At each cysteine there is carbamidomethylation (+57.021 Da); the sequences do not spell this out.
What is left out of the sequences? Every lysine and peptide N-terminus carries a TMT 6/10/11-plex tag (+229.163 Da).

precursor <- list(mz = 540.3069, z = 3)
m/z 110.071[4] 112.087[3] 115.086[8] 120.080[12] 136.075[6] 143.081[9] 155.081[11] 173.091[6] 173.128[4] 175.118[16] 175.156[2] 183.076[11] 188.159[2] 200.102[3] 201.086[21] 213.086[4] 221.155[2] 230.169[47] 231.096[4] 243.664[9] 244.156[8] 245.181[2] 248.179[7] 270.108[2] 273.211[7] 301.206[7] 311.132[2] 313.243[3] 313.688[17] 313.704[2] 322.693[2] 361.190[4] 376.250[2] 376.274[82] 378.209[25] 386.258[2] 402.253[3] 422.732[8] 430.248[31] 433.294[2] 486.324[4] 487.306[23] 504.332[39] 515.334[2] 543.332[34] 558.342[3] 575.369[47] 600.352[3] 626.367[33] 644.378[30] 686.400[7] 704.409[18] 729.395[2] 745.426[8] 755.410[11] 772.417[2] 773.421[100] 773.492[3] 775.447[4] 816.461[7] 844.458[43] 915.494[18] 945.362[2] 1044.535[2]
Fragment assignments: 376.27 = y1+; 504.33 = y2+; 575.37 = y3+; 704.41 = y4+; 775.45 = y5+; 301.21 = b1+; 430.25 = b2+; 543.33 = b3+; 644.38 = b4+; 773.42 = b5+; 844.46 = b6+; 915.49 = b7+; 1044.54 = b8+; 486.32 = y2-H2O+; 487.31 = y2-NH3+; 244.16 = y2-NH3++; 558.34 = y3-NH3+; 686.40 = y4-H2O+; 626.37 = b4-H2O+; 755.41 = b5-H2O+; 273.21 = a1+; 402.25 = a2+; 515.33 = a3+; 745.43 = a5+; 816.46 = a6+; 115.09 = internal-AA-CO; 143.08 = internal-AA; 173.09 = internal-EA-CO; 183.08 = internal-EA-H2O; 200.10 = internal-AQ; 201.09 = internal-EA; 213.09 = internal-TE-H2O; 231.10 = internal-TE; 230.17 = intact tag
Possible sequences:
1) AELTEAAEAQK (0.99)
Modifications: only the fixed ones; Chemical formula: C64[13C]8H121N15[15N]2O24; Explained intensity: 81%; Backbone bonds with an ion: 10 of 10; Protein match: Uncharacterized protein (CHLRE_18g749797v5, A0A2K3CNK3); Taxon: Chlamydomonas reinhardtii; Neutral mass: 1617.899 Da; Residues the ladder does not order: none

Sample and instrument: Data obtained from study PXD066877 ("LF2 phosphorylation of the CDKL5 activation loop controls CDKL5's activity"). The sample comes from Chlamydomonas reinhardtii. Conditions of this sample: method: TMT 6-plex, Q Exactive Plus. Proteins were subjected to digestion with trypsin. Fragmentation used: HCD.